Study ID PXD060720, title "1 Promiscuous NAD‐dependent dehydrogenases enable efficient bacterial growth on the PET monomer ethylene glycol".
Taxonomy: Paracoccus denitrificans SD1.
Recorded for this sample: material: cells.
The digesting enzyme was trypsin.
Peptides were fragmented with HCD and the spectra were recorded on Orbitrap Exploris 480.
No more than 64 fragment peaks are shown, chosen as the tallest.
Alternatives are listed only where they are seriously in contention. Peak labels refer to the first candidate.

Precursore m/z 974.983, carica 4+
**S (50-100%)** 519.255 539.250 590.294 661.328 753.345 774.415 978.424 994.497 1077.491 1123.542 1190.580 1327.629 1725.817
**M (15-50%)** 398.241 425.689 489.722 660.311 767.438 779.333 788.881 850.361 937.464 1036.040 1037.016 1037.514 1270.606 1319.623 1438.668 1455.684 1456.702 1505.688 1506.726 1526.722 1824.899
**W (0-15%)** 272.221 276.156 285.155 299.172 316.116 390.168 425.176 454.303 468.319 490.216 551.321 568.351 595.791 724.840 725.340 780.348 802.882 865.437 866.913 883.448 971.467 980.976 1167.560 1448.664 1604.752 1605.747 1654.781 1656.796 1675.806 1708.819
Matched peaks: y2 (276.156), int(GLN) (285.155), int(AQV) (299.172), int(EEG) (316.116), b7^2 (390.168), int(GLNL) (398.241), b4 (425.176), b8^2 (425.689), b9^2 (489.722), y4 (519.255), b10^2 (539.250), y5 (590.294), b11^2 (595.791), b12^2 (660.311), y6 (661.328), b13^2 (724.840), b13^2 isotope (725.340), b14^2 (753.345), y7 (774.415), b7 (779.333), b15^2 (802.882), b8 (850.361), b17^2 (866.913), y8 (937.464), b19-H2O^2 (971.467), b9 (978.424), y9 (994.497), b20^2 (1037.016), b20^2 isotope (1037.514), b10 (1077.491), y10 (1123.542), b11 (1190.580), y11 (1270.606), b12 (1319.623), y12 (1327.629), y13-NH3 (1438.668), b13 (1448.664), y13 (1455.684), b14 (1505.688), y14 (1526.722), b15 (1604.752), b15 isotope (1605.747), y15 (1654.781), b16 (1675.806), y16 (1725.817), y17 (1824.899)
Best match: AHDTPEQAQVIEEGVAGLNLVAQAQGFEGYLAAGWEK
Reliability: 0.99
Next best: none in contention
Molecular formula: C173H262N46O57
Bonds covered: 27 of 36
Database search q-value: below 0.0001
Protein: Twin-arginine translocation pathway signal (Pden_4709, A1BB76)
Residues: 85-121